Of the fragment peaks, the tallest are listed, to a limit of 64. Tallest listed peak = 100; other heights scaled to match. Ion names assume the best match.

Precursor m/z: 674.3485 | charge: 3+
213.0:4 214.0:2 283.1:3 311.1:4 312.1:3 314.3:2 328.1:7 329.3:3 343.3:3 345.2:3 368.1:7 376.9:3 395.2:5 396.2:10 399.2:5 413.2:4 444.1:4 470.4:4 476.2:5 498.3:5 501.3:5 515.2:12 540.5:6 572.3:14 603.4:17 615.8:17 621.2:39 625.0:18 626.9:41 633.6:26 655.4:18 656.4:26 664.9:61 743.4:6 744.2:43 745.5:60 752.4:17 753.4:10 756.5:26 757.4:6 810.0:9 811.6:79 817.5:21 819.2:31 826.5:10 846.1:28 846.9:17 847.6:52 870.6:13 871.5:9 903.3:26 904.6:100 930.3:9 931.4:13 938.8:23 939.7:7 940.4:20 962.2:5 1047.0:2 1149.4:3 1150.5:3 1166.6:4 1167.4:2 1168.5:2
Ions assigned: 904.6 y17++; 745.5 y14++; 847.6 y16++; 626.9 y18+++; 819.2 y15++; 633.6 b12++; 756.5 y8; 940.4 y18++; 615.8 y12++; 603.4 y17+++; 572.3 y6; 515.2 b6-NH3; 396.2 b8++; 368.1 b5-NH3; 328.1 b4; 757.4 y8 13C; 501.3 y5; 1166.6 b11; 311.1 b4-NH3; 413.2 y4-NH3; 343.3 y7++; 1149.4 b11-NH3; 1167.4 b11 13C
Top candidate: AAANGFC(+57.02)VFNNVAIAAAHAK(+4.03)
Confidence: 0.99
Modified residues: carbamidomethylation on C7 and a SILAC label on K20 | Error: -0.7 ppm | Intensity explained: 45% | Bonds covered: 11 of 19 | From protein: Polyamine deacetylase HDAC10 (HDAC10, Q969S8) | Position in protein: 139-158 | Precursor neutral mass: 2020.024 Da | Residues the ladder does not order: C7-V8, F9-N11, A16-K20

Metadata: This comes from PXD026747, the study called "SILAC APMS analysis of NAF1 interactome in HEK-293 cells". The sample material stems from Homo sapiens. Recorded for this sample: strain: Flp-In T-REx 293; material: cells; time: 3 h induction. The sample was digested using trypsin. The instrument was LTQ Orbitrap Elite. Expect fragment mass errors of up to 0.5 m/z.